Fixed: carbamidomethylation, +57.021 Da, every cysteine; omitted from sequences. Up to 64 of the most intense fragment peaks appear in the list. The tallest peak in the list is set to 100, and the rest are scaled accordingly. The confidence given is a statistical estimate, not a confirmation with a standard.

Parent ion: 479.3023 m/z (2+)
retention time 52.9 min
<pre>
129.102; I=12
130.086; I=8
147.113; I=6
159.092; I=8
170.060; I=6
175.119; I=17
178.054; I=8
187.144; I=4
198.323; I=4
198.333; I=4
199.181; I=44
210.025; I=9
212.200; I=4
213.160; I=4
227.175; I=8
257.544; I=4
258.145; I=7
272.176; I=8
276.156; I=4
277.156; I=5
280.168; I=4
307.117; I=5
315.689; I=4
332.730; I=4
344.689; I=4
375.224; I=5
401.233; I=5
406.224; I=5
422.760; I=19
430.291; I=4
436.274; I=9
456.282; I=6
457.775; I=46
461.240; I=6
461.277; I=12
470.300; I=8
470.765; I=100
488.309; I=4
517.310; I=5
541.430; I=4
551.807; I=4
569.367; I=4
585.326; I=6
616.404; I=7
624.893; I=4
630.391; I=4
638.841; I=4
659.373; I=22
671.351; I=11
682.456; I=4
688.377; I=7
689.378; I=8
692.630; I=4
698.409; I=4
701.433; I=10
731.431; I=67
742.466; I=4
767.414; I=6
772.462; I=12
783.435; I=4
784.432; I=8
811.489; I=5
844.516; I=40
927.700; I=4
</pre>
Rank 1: ILDKLVEK
Conf.: very strong, 99%
PTMs: none
Chemical formula: C44H80N10O13
Bond coverage: 7 of 7
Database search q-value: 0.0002
Order not fixed by the main ion series: none
Explained peaks:
y1-H2O	129.10
y1-NH3	130.09
y1	147.11
a2	199.18
b2	227.18
y2-H2O	258.15
y2	276.16
y3	375.22
y7++	422.76
internal-DKLV	456.28
b4	470.30
y4	488.31
y5	616.40
b6	682.46
y6	731.43
b7	811.49
y7	844.52

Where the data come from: Sampled organism(s): Dehalococcoides mccartyi CBDB1. Urea lysis with freeze/thaw and sonication, DTT/IAA, trypsin digestion, C18 desalting; acetyl-lysine peptides enriched with PTMScan antibody beads; nanoLC C18 100 min gradient, Orbitrap Fusion or Q Exactive HF, HCD data-dependent acquisition. Recorded for this sample: strain: CBDB1; material: cells; medium: carbonate-buffered synthetic medium with acetate, hydrogen and 1,2,3-trichlorobenzene. Proteolytic enzyme: trypsin.